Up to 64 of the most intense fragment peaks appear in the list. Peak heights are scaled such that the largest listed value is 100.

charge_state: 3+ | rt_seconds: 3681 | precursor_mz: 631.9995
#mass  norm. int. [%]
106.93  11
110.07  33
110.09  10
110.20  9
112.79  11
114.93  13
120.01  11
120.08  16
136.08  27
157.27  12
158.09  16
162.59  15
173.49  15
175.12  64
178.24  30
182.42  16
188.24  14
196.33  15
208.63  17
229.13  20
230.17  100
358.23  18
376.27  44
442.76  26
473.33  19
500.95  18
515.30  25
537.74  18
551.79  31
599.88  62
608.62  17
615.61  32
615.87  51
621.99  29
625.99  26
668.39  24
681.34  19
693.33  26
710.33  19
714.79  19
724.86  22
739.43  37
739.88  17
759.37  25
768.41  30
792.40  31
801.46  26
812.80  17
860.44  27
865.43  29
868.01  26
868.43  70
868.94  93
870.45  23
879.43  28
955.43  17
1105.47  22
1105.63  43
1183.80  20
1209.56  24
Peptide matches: {"(+229.16)-ADRLAQMSVC(+57.02)SSLAR": "99%"}
Mods: a TMT 6/10/11-plex tag on the N-terminus and carbamidomethylation on C10 | Precursor mass error: +0.2 ppm | Protein: 3'(2'),5'-bisphosphate nucleotidase 1 (BPNT1, M3XEI7) | Residues the ladder does not order: A1-D2, R3-L4, A5-Q6, S12-A14
Annotation:
ion	m/z
tag ion	230.17
y1	175.12
b5-NH3	739.43
y7	792.40
b8++	551.79
y8	879.43
b14++	860.44
parent-H2O+++	625.99
b6++	442.76
y6	693.33
y5-H2O	515.30
b12-H2O++	759.37
b4-NH3	668.39
y11	1209.56
b11++	724.86
y2-NH3	229.13
b10++	681.34
y13++	739.88
y1-NH3	158.09

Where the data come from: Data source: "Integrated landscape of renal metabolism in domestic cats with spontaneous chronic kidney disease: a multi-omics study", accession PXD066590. Sample from Felis catus. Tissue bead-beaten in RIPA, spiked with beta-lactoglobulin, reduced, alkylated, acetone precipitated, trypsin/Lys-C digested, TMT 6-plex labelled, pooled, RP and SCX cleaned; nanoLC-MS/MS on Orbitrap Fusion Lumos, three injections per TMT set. The sample: material: kidney medulla. Peptides were produced with trypsin as the protease. The data come from Orbitrap Fusion Lumos.